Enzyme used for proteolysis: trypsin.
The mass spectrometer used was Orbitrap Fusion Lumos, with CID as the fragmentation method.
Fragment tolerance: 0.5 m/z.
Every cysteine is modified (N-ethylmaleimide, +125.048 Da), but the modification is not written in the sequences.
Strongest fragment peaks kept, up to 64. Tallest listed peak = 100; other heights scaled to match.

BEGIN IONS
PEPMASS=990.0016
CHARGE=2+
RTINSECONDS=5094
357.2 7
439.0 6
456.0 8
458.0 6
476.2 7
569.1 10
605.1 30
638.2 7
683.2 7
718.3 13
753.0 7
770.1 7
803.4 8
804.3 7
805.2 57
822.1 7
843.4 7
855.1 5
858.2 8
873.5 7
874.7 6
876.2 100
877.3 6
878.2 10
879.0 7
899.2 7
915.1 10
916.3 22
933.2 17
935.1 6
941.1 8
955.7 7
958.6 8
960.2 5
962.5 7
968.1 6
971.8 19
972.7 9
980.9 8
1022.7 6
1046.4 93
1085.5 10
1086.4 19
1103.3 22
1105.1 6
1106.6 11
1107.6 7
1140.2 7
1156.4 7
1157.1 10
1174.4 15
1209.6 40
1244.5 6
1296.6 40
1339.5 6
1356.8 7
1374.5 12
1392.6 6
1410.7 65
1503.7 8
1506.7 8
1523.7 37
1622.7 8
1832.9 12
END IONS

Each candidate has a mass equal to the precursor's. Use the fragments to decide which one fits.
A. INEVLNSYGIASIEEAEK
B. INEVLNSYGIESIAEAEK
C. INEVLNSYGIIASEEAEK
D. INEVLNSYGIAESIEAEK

INEVLNSYGIASIEEAEK, labeled A. Matched b and y ions by option: 22 for A, 18 for B, 19 for C and 20 for D.

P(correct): 0.99
Ions assigned: y4 at 476.2; y5 +E at 605.1; y6 +I at 718.3; y7 +S at 805.2; y8 +A at 876.2; y10 +GI at 1046.4; y11 +Y at 1209.6; y12 +S at 1296.6; y13 +N at 1410.7; y14 +L at 1523.7; y15 +V at 1622.7; b3 +INE at 357.2; b4 +V at 456.0; b5 +L at 569.1; b6 +N at 683.2; b7 +S at 770.1; b10 +YGI at 1103.3; b11 +A at 1174.4; b13 +SI at 1374.5; b14 +E at 1503.7; b17 +EAE at 1832.9; y4-H2O at 458.0; y8-H2O at 858.2; y13-H2O at 1392.6; y14-NH3 at 1506.7; b4-NH3 at 439.0; b8-H2O at 915.1; b8-NH3 at 916.3; b10-H2O at 1085.5; b10-NH3 at 1086.4; b11-H2O at 1156.4; b12-NH3 at 1244.5; b8 or y17++ at 933.2; p-H2O++ at 980.9; y8 isotope at 877.3